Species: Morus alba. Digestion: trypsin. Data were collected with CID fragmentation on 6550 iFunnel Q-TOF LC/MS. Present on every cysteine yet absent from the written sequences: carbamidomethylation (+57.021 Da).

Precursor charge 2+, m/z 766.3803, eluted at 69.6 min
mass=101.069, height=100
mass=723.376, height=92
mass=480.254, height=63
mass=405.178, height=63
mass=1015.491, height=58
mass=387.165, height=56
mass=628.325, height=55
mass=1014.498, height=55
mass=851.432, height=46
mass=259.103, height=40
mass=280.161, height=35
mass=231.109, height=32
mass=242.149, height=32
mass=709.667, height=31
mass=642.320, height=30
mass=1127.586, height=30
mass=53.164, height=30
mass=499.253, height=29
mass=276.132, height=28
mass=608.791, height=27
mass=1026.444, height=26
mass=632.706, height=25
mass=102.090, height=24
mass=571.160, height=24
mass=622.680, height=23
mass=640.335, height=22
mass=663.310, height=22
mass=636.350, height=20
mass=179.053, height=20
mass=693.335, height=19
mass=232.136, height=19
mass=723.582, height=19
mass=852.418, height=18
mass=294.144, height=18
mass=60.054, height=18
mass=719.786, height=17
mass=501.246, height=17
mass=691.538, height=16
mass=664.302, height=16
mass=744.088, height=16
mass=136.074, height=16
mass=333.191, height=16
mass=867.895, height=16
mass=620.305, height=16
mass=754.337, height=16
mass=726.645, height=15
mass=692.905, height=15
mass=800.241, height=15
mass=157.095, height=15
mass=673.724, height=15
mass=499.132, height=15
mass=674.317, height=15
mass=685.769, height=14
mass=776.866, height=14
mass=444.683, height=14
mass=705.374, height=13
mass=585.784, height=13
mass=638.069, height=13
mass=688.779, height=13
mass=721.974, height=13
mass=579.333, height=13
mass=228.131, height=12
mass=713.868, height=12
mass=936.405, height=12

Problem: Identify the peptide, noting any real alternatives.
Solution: EFQLYQSGVFTGR (0.99)

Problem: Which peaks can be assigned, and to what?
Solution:
- y7, 723.376
- y4, 480.254
- b3, 405.178
- b3-H2O, 387.165
- y11(2+), 628.325
- y9, 1014.498
- y8, 851.432
- b2-H2O, 259.103
- y10, 1127.586
- b5-H2O, 663.310
- y6, 636.350
- y12-NH3(2+), 693.335
- y2, 232.136
- b5-NH3, 664.302
- imm Y, 136.074
- y3, 333.191
- y7-H2O, 705.374
- y5, 579.333
- b8-NH3, 936.405

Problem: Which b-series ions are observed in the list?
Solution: b3.

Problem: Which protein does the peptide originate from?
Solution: Cysteine proteinase RD21a (L484_027445, W9RY43, Morus notabilis), residues 286 to 298.

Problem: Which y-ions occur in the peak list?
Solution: y2, y3, y4, y5, y6, y7, y8, y9, y10 and y11.